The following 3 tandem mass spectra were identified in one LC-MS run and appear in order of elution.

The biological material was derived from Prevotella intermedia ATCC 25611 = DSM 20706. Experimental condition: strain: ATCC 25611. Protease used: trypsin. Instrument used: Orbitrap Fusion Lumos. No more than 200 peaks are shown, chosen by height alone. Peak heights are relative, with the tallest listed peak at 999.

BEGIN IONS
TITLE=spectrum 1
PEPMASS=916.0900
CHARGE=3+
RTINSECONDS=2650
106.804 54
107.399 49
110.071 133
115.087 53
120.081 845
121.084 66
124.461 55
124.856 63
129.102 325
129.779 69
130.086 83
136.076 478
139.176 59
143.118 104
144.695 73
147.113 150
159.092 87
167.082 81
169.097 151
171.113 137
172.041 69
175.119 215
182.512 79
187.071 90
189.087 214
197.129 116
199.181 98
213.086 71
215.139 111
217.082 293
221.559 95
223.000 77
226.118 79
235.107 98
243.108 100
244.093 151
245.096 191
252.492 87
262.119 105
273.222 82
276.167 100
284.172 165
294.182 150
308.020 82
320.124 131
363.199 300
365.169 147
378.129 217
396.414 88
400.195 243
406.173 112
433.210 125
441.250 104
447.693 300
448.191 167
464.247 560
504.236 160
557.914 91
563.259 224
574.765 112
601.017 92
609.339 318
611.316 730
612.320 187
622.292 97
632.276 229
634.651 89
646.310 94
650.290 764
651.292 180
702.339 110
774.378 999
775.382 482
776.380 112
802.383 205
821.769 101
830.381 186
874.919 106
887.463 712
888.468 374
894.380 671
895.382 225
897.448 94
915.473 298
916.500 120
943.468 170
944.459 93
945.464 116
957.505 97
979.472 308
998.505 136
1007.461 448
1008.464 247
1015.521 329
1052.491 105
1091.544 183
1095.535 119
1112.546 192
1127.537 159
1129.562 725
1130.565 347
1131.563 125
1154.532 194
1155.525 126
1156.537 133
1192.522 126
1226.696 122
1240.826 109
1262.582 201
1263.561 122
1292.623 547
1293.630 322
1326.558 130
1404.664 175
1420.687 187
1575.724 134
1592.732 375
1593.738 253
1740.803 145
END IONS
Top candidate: RQDYSPM(ox)LFGDQYNQLYFTSTR
Probability correct: 99%
Other contenders: none found
Chemical formula: C122H176N32O39S; Backbone bonds with an ion: 17 of 21
Peak identities:
mz,ion
175.119,y1+
276.167,y2+
363.199,y3+
464.247,y4+
611.316,y5+
774.378,y6+
887.463,y7+
1015.521,y8+
1129.562,y9+
1292.623,y10+
1420.687,y11+
1592.732,y13+
400.195,b3+
563.259,b4+
650.290,b5+
894.380,b7+
447.693,b7++
1007.461,b8+
504.236,b8++
1154.532,b9+
998.505,y8-NH3+
1112.546,y9-NH3+
702.339,y11-NH3++
632.276,b5-H2O+
365.169,b6-H2O++
830.381,b7-CH4SO+
943.468,b8-CH4SO+
1262.582,b11-CH4SO+
622.292,a5+
979.472,a8+
189.087,int TS
243.108,int NQ
244.093,int QD
245.096,int PM(ox)
320.124,int FGD
406.173,int QYN
433.210,int LFGD
120.081,immonium F
136.076,immonium Y
121.084,immonium F iso1
448.191,b7++ iso1
612.320,y5+ iso1
651.292,b5+ iso1
775.382,y6+ iso1
776.380,y6+ iso2
888.468,y7+ iso1
895.382,b7+ iso1
1008.464,b8+ iso1
1130.565,y9+ iso1
1131.563,y9+ iso2
1293.630,y10+ iso1
1593.738,y13+ iso1

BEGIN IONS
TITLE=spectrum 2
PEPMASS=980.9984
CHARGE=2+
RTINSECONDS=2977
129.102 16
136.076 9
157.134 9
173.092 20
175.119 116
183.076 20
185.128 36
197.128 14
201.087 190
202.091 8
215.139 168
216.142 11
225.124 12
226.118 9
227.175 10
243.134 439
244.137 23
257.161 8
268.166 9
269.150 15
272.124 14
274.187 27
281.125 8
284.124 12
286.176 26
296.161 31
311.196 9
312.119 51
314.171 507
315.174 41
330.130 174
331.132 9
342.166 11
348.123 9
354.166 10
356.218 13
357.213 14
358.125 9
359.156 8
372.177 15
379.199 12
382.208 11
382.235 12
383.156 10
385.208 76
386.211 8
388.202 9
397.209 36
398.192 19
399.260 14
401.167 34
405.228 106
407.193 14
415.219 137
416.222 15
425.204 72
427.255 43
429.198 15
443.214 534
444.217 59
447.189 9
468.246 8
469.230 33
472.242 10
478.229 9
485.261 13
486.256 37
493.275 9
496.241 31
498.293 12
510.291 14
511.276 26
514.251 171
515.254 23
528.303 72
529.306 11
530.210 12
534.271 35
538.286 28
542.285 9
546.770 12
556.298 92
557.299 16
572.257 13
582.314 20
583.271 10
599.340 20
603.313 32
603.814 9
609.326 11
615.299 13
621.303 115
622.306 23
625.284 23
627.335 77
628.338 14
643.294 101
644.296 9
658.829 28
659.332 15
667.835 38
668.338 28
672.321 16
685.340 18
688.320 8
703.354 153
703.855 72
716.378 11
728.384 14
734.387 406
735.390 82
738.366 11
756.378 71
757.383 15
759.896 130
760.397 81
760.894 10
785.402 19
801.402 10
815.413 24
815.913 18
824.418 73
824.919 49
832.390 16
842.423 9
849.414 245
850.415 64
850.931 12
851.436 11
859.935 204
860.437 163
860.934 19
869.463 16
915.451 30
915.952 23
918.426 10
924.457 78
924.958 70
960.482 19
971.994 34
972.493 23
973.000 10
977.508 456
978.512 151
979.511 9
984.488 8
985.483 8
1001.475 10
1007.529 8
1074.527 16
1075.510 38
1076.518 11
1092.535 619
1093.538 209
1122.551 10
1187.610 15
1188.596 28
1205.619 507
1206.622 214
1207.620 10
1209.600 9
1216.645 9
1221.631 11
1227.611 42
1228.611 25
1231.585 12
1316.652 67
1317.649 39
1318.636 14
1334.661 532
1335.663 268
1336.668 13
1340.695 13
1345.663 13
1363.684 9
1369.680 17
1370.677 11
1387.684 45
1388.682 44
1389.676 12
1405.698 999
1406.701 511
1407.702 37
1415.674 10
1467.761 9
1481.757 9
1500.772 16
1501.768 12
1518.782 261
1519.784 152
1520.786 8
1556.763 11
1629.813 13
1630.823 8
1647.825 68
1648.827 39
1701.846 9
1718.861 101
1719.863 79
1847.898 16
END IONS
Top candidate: IEAEIAEIDKDLSEMVR
Probability correct: 99%
Other contenders: none found
Chemical formula: C83H141N21O31S; Backbone bonds with an ion: 16 of 16
Peak identities:
mz,ion
175.119,y1+
274.187,y2+
405.228,y3+
534.271,y4+
621.303,y5+
734.387,y6+
849.414,y7+
977.508,y8+
1092.535,y9+
546.770,y9++
1205.619,y10+
603.313,y10++
1334.661,y11+
667.835,y11++
1405.698,y12+
703.354,y12++
1518.782,y13+
759.896,y13++
1647.825,y14+
824.418,y14++
1718.861,y15+
859.935,y15++
1847.898,y16+
924.457,y16++
243.134,b2+
314.171,b3+
443.214,b4+
556.298,b5+
627.335,b6+
756.378,b7+
869.463,b8+
984.488,b9+
1227.611,b11+
1340.695,b12+
1556.763,b14+
257.161,y2-NH3+
388.202,y3-NH3+
716.378,y6-H2O+
832.390,y7-NH3+
960.482,y8-NH3+
1074.527,y9-H2O+
1075.510,y9-NH3+
1187.610,y10-H2O+
1188.596,y10-NH3+
1316.652,y11-H2O+
658.829,y11-H2O++
1387.684,y12-H2O+
1500.772,y13-H2O+
1629.813,y14-H2O+
815.413,y14-H2O++
1701.846,y15-NH3+
850.931,y15-H2O++
915.451,y16-H2O++
225.124,b2-H2O+
296.161,b3-H2O+
425.204,b4-H2O+
538.286,b5-H2O+
609.326,b6-H2O+
738.366,b7-H2O+
1209.600,b11-H2O+
215.139,a2+
286.176,a3+
415.219,a4+
528.303,a5+
599.340,a6+
728.384,a7+
971.994,parent-H2O++
157.134,int IA-CO
173.092,int EA-CO
183.076,int EA-H2O
185.128,int IA
201.087,int EA
312.119,int EAE-H2O
330.130,int EAE
348.123,int SEM
357.213,int IDK
359.156,int DKD
385.208,int AEIA
427.255,int IAEI
429.198,int AEID
447.189,int SEMV
472.242,int IDKD
486.256,int EIDK
202.091,int EA iso1
216.142,a2+ iso1
244.137,b2+ iso1
315.174,b3+ iso1
331.132,int EAE iso1
386.211,int AEIA iso1
416.222,a4+ iso1
444.217,b4+ iso1
529.306,a5+ iso1
557.299,b5+ iso1
603.814,y10++ iso1
622.306,y5+ iso1
628.338,b6+ iso1
659.332,y11-H2O++ iso1
668.338,y11++ iso1
703.855,y12++ iso1
735.390,y6+ iso1
757.383,b7+ iso1
760.397,y13++ iso1
760.894,y13++ iso2
815.913,y14-H2O++ iso1
824.919,y14++ iso1
850.415,y7+ iso1
851.436,y15-H2O++ iso1
860.437,y15++ iso1
860.934,y15++ iso2
915.952,y16-H2O++ iso1
924.958,y16++ iso1
972.493,parent-H2O++ iso1
973.000,parent-H2O++ iso2
978.512,y8+ iso1
979.511,y8+ iso2
985.483,b9+ iso1
1076.518,y9-NH3+ iso1
1093.538,y9+ iso1
1206.622,y10+ iso1
1207.620,y10+ iso2
1228.611,b11+ iso1
1317.649,y11-H2O+ iso1
1335.663,y11+ iso1
1336.668,y11+ iso2
1388.682,y12-H2O+ iso1
1389.676,y12-H2O+ iso2
1406.701,y12+ iso1
1407.702,y12+ iso2
1501.768,y13-H2O+ iso1
1519.784,y13+ iso1
1520.786,y13+ iso2
1630.823,y14-H2O+ iso1
1648.827,y14+ iso1
1719.863,y15+ iso1

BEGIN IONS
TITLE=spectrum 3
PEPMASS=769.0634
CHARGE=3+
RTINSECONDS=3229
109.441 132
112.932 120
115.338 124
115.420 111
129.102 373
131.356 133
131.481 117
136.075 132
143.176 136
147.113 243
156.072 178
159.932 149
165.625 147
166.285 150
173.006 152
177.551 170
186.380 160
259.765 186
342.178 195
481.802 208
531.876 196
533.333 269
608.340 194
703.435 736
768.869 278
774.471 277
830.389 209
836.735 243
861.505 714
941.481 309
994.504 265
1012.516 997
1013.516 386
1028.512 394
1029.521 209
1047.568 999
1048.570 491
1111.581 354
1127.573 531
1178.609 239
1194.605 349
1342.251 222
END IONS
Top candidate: KPADMEVGLAVM(ox)GESAGISVSIK
Probability correct: 90%
Other contenders: none found
Chemical formula: C98H169N25O34S2; Backbone bonds with an ion: 10 of 22
Peak identities:
mz,ion
147.113,y1+
533.333,y5+
703.435,y7+
774.471,y8+
861.505,y9+
1047.568,y11+
1194.605,y12+
941.481,b9+
1012.516,b10+
1111.581,b11+
830.389,b17++
129.102,y1-H2O+
994.504,b10-H2O+
1013.516,b10+ iso1
1048.570,y11+ iso1